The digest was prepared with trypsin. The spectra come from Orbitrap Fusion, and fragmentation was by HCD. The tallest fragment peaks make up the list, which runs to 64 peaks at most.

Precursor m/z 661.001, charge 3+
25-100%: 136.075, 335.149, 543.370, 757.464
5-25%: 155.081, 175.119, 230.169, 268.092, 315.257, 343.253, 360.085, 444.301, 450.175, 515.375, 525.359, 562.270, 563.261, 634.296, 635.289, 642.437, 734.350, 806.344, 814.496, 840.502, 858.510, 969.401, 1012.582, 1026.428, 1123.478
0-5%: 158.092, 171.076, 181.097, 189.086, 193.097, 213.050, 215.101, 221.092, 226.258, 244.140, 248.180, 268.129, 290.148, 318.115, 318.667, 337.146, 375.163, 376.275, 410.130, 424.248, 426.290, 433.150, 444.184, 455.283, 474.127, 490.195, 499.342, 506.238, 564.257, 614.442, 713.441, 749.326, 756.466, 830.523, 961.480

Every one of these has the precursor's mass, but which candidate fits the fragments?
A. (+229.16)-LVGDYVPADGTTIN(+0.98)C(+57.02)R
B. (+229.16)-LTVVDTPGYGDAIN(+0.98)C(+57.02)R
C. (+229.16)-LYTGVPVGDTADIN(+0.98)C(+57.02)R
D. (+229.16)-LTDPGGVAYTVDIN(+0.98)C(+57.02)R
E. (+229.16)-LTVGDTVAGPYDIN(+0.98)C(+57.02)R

B: (+229.16)-LTVVDTPGYGDAIN(+0.98)C(+57.02)R. For the b and y ions, the match counts are 6 for A, 18 for B, 7 for C, 6 for D and 7 for E.

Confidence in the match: confident, 99%
Ion assignments:
* 335.149 = y2
* 757.464 = b5
* 136.075 = imm. Y
* 543.370 = b3
* 444.301 = b2
* 155.081 = int. PG
* 642.437 = b4
* 450.175 = y3
* 175.119 = y1
* 806.344 = y7
* 858.510 = b6
* 230.169 = intact tag
* 634.296 = y5
* 343.253 = b1
* 1026.428 = y9
* 1123.478 = y10
* 515.375 = a3
* 1012.582 = b8
* 563.261 = y4
* 969.401 = y8
* 840.502 = b6-18
* 525.359 = b3-18
* 315.257 = a1
* 433.150 = y3-17
* 490.195 = int. PGYGD
* 749.326 = y6
* 215.101 = int. VD
* 193.097 = int. GY-28
* 158.092 = y1-17
* 426.290 = b2-18
* 614.442 = a4
* 221.092 = int. GY
* 375.163 = y6^2+